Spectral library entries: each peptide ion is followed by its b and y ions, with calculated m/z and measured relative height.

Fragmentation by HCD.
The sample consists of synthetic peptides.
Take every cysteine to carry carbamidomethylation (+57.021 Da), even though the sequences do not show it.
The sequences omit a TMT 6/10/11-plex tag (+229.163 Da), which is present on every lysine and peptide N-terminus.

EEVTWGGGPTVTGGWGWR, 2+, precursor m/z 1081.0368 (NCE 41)
  peak 1287.623 I=120 <y13>
  peak 1243.616 I=40 <b10>
  peak 1230.601 I=50 <y12>
  peak 1173.580 I=40 <y11>
  peak 1116.558 I=40 <y10>
  peak 1045.515 I=90 <b8>
  peak 988.494 I=70 <b7>
  peak 931.472 I=70 <b6>
  peak 874.451 I=50 <b5>
  peak 819.390 I=80 <y7>
  peak 718.342 I=50 <y6>
  peak 688.371 I=290 <b4>
  peak 604.299 I=30 <y4>
  peak 587.324 I=380 <b3>
  peak 488.255 I=999 <b2>
  peak 418.220 I=50 <y3>
  peak 361.198 I=50 <y2>
  peak 359.213 I=500 <b1>
  peak 175.119 I=220 <y1>

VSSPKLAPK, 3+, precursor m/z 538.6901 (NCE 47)
  peak 957.613 I=80 <b5>
  peak 657.450 I=80 <y4>
  peak 643.416 I=50 <y8(2+)>
  peak 571.371 I=90 <b7(2+)>
  peak 556.384 I=100 <y6(2+)>
  peak 544.366 I=270 <y3>
  peak 535.852 I=130 <b6(2+)>
  peak 503.303 I=290 <b3>
  peak 479.310 I=160 <b5(2+)>
  peak 473.328 I=999 <y2>
  peak 416.271 I=240 <b2>
  peak 376.276 I=609 <y1>
  peak 329.239 I=290 <b1>

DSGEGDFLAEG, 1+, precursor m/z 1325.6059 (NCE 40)
  peak 1050.494 I=20 <b8>
  peak 937.410 I=100 <b7>
  peak 790.342 I=999 <b6>
  peak 675.315 I=110 <b5>
  peak 618.293 I=210 <b4>
  peak 489.251 I=170 <b3>
  peak 432.229 I=200 <b2>
  peak 345.197 I=519 <b1>